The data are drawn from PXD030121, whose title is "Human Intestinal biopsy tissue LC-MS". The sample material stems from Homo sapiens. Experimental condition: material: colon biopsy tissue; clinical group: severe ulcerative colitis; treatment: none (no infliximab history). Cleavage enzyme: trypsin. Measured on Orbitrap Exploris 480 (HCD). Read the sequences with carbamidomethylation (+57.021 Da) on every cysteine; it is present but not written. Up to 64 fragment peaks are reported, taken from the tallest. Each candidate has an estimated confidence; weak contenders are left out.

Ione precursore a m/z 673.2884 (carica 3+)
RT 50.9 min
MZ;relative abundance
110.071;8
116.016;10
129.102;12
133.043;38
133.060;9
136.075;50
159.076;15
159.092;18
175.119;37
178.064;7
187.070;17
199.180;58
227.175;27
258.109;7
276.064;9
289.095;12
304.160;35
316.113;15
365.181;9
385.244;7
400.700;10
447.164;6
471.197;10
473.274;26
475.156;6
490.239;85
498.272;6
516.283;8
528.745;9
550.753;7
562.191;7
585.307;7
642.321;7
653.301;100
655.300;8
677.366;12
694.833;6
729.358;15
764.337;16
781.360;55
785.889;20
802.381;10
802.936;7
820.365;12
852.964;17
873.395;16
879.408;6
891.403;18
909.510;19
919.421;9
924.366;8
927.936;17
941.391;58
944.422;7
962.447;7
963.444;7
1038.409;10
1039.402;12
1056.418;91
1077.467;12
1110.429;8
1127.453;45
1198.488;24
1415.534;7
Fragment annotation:
- 653.301: y4
- 1056.418: y7
- 490.239: y3
- 199.180: a2
- 941.391: y6
- 781.360: y5
- 136.075: imm. Y
- 1127.453: y8
- 133.043: imm. C(cam)
- 175.119: y1
- 304.160: y2
- 227.175: b2
- 1198.488: y9
- 159.092: imm. W
- 891.403: b9
- 187.070: int. AD
- 873.395: b9-H2O
- 764.337: y5-NH3
- 159.076: int. GT
- 1077.467: b11
- 289.095: int. CQ
- 820.365: b8
- 1038.409: y7-H2O
- 471.197: y6²⁺
- 276.064: int. DC
- 1110.429: y8-NH3
- 924.366: y6-NH3
- 516.283: b5
- 585.307: b6-H2O
- 963.444: b10 13C
- 642.321: b7-H2O
- 944.422: b10-H2O
- 385.244: b4
- 1415.534: y11
- 962.447: b10
- 258.109: int. AAD
- 498.272: b5-H2O
- 475.156: int. ADCQ
ID: LLGTMSGCAADCQYWER 0.99
Explained intensity: 77%; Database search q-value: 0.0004; Observed mass: 2016.843 Da; Order taken from the database: G3-T4, G7-C8